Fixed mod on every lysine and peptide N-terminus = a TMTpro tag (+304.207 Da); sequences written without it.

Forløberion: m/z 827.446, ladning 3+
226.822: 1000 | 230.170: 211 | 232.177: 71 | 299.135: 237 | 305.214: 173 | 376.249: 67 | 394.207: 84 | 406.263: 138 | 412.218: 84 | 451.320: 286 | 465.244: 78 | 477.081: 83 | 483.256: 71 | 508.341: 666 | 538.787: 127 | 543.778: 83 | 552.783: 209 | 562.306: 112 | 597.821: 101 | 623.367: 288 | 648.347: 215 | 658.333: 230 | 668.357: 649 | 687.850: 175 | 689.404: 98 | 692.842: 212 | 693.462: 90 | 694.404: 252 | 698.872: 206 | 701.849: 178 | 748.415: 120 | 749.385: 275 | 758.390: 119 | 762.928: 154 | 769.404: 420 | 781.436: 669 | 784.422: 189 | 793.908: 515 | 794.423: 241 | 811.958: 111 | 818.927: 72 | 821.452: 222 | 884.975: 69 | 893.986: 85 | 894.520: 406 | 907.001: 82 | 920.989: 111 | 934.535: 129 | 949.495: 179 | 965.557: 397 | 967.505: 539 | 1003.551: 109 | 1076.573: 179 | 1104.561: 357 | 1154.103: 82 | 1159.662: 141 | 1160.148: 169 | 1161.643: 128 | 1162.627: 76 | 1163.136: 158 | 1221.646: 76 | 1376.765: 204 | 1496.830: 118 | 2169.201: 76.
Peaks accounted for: 451.32 y(1) | 508.34 y(2) | 623.37 y(3) | 694.40 y(4) | 781.44 y(5) | 894.52 y(6) | 965.56 y(7) | 1376.77 y(11) | 406.26 b(1) | 668.36 b(3) | 769.40 b(4) | 967.51 b(6) | 1104.56 b(7) | 552.78 b(7)^2+ | 658.33 b(9)^2+ | 701.85 b(10)^2+ | 758.39 b(11)^2+ | 793.91 b(12)^2+ | 748.42 y(12)-18^2+ | 949.50 b(6)-18 | 543.78 b(7)-18^2+ | 692.84 b(10)-18^2+ | 749.39 b(11)-18^2+ | 1076.57 a(7) | 299.14 int PNS | 412.22 int PNSL | 483.26 int PNSLA | 305.21 whole tag
Top hit: TFDTPTHPNSLALSADGK (confidence 99%)
Chemical formula: C97[13C]14H176N24[15N]4O35
Share of listed intensity explained: 60%
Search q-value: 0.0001

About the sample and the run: Digestion: trypsin. The instrument in this experiment was Orbitrap Fusion Lumos.